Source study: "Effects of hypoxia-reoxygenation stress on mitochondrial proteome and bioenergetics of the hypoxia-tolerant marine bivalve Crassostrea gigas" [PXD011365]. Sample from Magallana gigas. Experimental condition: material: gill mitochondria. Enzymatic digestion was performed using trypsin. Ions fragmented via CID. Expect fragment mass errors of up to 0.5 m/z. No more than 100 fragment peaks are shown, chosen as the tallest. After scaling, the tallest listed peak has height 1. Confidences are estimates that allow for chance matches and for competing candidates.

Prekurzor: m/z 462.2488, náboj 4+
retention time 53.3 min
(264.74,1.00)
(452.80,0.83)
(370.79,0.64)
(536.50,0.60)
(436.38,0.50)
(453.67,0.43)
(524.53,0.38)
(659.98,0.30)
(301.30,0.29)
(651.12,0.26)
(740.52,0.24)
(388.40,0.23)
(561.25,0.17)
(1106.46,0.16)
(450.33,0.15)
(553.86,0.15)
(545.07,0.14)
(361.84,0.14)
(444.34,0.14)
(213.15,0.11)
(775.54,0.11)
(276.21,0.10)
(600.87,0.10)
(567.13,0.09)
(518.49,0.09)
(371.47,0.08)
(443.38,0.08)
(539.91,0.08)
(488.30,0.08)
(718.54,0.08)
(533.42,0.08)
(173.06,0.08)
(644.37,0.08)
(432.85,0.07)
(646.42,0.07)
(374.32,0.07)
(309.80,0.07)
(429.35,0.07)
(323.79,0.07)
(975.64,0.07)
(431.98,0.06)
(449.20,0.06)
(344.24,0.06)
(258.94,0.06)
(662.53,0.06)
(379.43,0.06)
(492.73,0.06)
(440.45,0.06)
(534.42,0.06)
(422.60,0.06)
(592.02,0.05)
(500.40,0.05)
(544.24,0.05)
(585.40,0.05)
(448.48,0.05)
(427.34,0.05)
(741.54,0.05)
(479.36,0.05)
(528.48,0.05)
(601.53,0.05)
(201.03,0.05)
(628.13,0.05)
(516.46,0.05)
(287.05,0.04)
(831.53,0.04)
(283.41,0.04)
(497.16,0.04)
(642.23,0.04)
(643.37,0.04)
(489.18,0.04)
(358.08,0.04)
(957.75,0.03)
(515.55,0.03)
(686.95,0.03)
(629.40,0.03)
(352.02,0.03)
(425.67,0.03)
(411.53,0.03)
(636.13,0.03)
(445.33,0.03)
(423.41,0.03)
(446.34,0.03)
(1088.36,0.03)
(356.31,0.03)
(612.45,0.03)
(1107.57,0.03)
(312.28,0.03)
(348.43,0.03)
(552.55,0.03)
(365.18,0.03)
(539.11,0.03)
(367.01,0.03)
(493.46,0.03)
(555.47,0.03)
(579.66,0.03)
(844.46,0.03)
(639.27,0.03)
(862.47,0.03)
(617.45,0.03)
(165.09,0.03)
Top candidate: FQKELESLMPDVKPGK
ID confidence: firm, 99%
Alternatives: none close
Modifications: none
Chemical formula: C83H136N20O25S
Matched intensity: 52%
Backbone bonds with an ion: 11 of 15
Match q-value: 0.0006
Order not shown by the fragments: K3-E4, P10-D11, P14-K16
Fragment matches: {"264.74": "y5++", "370.79": "y7++", "536.50": "y10++", "436.38": "y8++", "524.53": "y14+++", "659.98": "b11++", "301.30": "y3+", "651.12": "b11-H2O++", "740.52": "y7+", "388.40": "b6++", "553.86": "b9++", "545.07": "b9-H2O++", "775.54": "b6+", "276.21": "b2+", "600.87": "y11++", "567.13": "y15+++", "488.30": "b8++", "533.42": "b4+", "646.42": "b5+", "429.35": "y4+", "975.64": "b8+", "741.54": "y7+ iso1", "528.48": "y5+", "629.40": "b5-NH3+", "844.46": "b7-H2O+", "862.47": "b7+"}